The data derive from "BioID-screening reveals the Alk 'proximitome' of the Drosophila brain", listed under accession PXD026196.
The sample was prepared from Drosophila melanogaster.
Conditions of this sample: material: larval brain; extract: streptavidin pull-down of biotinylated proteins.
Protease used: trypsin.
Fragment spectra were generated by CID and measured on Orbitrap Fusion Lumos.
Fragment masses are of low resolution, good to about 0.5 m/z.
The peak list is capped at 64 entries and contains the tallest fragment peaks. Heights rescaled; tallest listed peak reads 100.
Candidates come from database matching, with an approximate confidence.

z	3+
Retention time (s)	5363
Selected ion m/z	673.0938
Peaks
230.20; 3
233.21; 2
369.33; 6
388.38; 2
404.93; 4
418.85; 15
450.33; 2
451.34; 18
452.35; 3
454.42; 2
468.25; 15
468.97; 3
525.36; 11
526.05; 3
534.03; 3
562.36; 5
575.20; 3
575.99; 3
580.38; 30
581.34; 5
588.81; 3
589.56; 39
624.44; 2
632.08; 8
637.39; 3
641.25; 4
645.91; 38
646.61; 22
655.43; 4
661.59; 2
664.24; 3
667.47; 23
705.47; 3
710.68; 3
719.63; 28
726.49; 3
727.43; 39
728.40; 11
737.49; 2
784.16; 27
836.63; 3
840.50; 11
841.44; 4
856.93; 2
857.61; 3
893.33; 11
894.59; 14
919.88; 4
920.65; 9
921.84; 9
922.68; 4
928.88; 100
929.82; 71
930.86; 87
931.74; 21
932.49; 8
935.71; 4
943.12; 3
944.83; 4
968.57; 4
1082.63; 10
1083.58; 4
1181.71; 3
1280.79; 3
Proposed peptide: (+304.21)-K(+304.21)VVNQLFEK(+304.21) (confidence 99%)
Calculated mass: 2016.2553 Da; Error: +2.1 ppm; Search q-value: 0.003; Taxon: Drosophila melanogaster; Precursor neutral mass: 2016.260 Da
Annotated peaks: b1++ (369.33), b2++ (418.85), y1+ (451.34), y1+ isotope (452.35), b3++ (468.25), b4++ (525.36), y2-H2O+ (562.36), y2+ (580.38), y2+ isotope (581.34), b5++ (589.56), y8-H2O++ (632.08), b6++ (645.91), parent-H2O+++ (667.47), b7++ (719.63), y3+ (727.43), y3+ isotope (728.40), b1+ (737.49), b8++ (784.16), b2+ (836.63), y4+ (840.50), y4+ isotope (841.44), b3+ (935.71), y5+ (968.57), y6+ (1082.63), y6+ isotope (1083.58), y7+ (1181.71), y8+ (1280.79)